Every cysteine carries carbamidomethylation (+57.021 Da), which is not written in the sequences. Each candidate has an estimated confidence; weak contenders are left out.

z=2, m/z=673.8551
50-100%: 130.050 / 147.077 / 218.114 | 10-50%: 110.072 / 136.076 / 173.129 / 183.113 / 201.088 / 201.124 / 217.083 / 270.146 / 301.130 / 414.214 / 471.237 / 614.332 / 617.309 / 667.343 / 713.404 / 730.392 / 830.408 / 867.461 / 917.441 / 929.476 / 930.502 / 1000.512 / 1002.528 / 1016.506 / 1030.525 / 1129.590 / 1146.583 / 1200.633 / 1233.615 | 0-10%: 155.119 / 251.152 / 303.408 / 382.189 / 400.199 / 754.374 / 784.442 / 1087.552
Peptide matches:
- LSSESLLHYVAQ | very high
Calculated mass: 1345.6878 Da
Error: +5.8 ppm
Bond coverage: 7 of 11
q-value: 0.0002
Protein match: AT02348p (UQCR-C2, Q9VV75)
Precursor neutral mass: 1345.696 Da
Peak identities:
ion	m/z
H immonium	110.072
y1-NH3	130.050
Y immonium	136.076
y1	147.077
a2	173.129
b2-H2O	183.113
y2-NH3	201.088
b2	201.124
int SE	217.083
y2	218.114
int LH	251.152
b3-H2O	270.146
int HY	301.130
int HYV	400.199
int LHY	414.214
int HYVA	471.237
b8	867.461
y8	930.502
a9	1002.528
b9	1030.525
b10	1129.590
y10	1146.583
b11	1200.633
y11	1233.615

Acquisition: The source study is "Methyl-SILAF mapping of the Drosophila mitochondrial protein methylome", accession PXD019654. organism=Drosophila melanogaster. The protease used was trypsin. Fragmentation: HCD.